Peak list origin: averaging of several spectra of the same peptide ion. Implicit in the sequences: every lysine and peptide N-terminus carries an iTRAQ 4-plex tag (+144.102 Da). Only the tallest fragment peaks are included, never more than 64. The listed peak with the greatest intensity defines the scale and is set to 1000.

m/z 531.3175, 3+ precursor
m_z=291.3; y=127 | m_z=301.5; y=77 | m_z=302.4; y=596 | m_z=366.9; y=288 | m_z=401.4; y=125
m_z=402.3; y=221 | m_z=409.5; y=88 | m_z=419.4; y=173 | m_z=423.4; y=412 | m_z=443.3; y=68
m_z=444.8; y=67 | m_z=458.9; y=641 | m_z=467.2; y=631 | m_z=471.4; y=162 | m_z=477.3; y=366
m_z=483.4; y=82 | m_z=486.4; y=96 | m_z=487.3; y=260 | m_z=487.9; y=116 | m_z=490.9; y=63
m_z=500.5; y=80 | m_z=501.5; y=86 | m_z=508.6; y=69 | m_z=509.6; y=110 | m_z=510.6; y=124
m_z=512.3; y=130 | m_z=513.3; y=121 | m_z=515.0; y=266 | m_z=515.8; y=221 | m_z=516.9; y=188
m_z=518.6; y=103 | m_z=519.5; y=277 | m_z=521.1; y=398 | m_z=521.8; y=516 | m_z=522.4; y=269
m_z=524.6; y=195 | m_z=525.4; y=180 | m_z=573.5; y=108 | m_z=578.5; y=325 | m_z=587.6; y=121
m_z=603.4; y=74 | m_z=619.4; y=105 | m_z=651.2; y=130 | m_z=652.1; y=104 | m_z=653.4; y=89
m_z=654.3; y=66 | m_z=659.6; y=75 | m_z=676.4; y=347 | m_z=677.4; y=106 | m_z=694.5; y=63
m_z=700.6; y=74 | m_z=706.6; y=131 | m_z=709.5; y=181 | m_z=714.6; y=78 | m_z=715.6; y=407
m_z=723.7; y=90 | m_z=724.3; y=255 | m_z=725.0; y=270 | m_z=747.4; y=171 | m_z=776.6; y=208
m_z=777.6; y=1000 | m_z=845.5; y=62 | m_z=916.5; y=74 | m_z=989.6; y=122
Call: AKDELAGSIQK
Confidence in the match: 0.99
Molecular formula: C61[13C]9H122N17[15N]3O21
Share of listed intensity explained: 37%
Taxon: Arabidopsis thaliana
Matched peaks: y1 at 291.3, y2 at 419.4, y4 at 619.4, y5 at 676.4, y6 at 747.4, y8 at 989.6, b3 at 603.4, b3++ at 302.4, b4++ at 366.9, b5 at 845.5, b5++ at 423.4, b6 at 916.5, b6++ at 458.9, b7++ at 487.3, b9++ at 587.6, b2-NH3 at 471.4, b8-H2O++ at 521.8, b9-H2O++ at 578.5, y5 M+1 at 677.4

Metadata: In terms of species, the sample is from Arabidopsis thaliana. Peptides were fragmented with CID. Low-resolution MS/MS; allow 0.5 m/z on fragment masses.